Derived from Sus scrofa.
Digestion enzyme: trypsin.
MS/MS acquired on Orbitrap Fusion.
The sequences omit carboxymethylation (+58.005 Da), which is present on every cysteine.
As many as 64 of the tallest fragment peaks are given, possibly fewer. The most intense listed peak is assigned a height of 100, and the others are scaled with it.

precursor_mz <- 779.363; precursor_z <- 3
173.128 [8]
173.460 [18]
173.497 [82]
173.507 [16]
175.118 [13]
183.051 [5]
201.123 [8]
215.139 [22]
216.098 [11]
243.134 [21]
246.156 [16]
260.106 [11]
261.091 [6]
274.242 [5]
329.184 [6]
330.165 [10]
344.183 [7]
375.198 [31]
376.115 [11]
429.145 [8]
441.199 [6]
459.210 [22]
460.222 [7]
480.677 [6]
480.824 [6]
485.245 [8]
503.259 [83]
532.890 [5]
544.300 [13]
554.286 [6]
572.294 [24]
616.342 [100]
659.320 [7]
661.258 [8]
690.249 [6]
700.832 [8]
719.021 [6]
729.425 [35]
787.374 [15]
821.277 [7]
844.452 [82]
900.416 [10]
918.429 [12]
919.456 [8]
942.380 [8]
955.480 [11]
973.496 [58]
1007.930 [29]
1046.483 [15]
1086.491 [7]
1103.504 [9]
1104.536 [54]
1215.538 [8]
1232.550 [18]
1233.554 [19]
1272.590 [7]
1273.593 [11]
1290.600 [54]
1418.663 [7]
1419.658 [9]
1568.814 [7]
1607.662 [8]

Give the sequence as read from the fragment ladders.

Precursor (3+) at m/z 779.363: neutral mass 2335.067 Da.

y series, reading in from the C-terminus, initial value water plus a proton (19.018):
y1 175.118: +156.100 = R
y2 246.156: +71.038 = A
y3 375.198: +129.042 = E
y4 503.259: +128.061 = Q
y5 616.342: +113.083 = L/I
y6 729.425: +113.083 = L/I
y7 844.452: +115.027 = D
y8 973.496: +129.044 = E
y9 1104.536: +131.040 = M
y 1290.600: +186.064 = a mass that would fit W, or A + D, or E + G
y 1418.663: +128.063 = Q
MH+ minus the last y ion: 917.41 = a gap, left open

b series | from N-terminus | start H+ (1.007):
b2 243.134: +242.127 = a mass that would fit E + L/I, or K + N
b3 344.183: +101.049 = T
b4 459.210: +115.027 = D
b5 572.294: +113.084 = L/I
b6 659.320: +87.026 = S
b7 787.374: +128.054 = Q
b8 918.429: +131.055 = M
b9 1046.483: +128.054 = Q
b10 1103.504: +57.021 = G
b11 1232.550: +129.046 = E
b 1607.662: +375.112 = a gap, left open

From these steps alone: [242.127 Da]TDLSQMQGEMEDLLQEAR. L stands for leucine or isoleucine, which have the same mass.

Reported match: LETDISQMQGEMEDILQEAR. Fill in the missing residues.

LE weighs 242.127, for the gap of 242.127.
Peptide mass: 2335.067 Da (calculated).

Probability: 99%
Fragment annotation:
173.13 internal-IS-CO
175.12 y1
201.12 internal-IS
215.14 a2
216.10 internal-SQ
243.13 b2
246.16 y2
260.11 internal-QM
261.09 internal-EM
329.18 internal-ISQ
330.17 internal-TDI
344.18 b3
375.20 y3
376.12 internal-MED
441.20 b4-H2O
459.21 b4
460.22 internal-ISQM
485.25 y4-H2O
503.26 y4
544.30 a5
554.29 b5-H2O
572.29 b5
616.34 y5
659.32 b6
700.83 y12-H2O(2+)
729.43 y6
787.37 b7
844.45 y7
900.42 b8-H2O
918.43 b8
955.48 y8-H2O
973.50 y8
1046.48 b9
1086.49 b10-NH3
1103.50 b10
1104.54 y9
1232.55 b11
1233.55 b11+i
1272.59 y11-H2O
1273.59 y11-H2O+i
1290.60 y11
1418.66 y12
1419.66 y12+i
1607.66 b14